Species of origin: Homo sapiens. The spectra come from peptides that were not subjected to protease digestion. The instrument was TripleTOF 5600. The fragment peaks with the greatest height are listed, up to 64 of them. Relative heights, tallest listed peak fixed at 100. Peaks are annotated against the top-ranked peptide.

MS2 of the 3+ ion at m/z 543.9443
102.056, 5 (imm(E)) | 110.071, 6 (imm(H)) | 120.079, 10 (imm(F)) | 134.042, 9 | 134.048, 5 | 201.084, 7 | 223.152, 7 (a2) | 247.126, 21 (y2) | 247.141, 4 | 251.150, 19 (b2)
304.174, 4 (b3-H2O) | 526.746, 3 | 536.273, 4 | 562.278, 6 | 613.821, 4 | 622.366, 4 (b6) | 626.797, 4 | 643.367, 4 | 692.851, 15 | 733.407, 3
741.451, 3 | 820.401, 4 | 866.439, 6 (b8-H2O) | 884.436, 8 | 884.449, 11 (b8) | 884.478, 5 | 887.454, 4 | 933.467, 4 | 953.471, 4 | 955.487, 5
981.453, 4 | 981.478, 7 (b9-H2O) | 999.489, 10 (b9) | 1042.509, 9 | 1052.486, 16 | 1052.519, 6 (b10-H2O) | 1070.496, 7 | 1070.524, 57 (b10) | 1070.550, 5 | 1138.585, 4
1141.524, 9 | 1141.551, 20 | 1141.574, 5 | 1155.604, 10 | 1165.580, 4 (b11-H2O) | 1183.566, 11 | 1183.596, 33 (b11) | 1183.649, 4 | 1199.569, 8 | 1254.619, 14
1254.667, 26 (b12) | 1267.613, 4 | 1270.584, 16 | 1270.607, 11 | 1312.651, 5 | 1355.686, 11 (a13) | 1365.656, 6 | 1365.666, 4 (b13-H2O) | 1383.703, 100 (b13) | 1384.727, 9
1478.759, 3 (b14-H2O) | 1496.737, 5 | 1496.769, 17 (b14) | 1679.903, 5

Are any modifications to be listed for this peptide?
No modification to report.

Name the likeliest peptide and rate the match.
HLAKTAFDDAIAELD 99%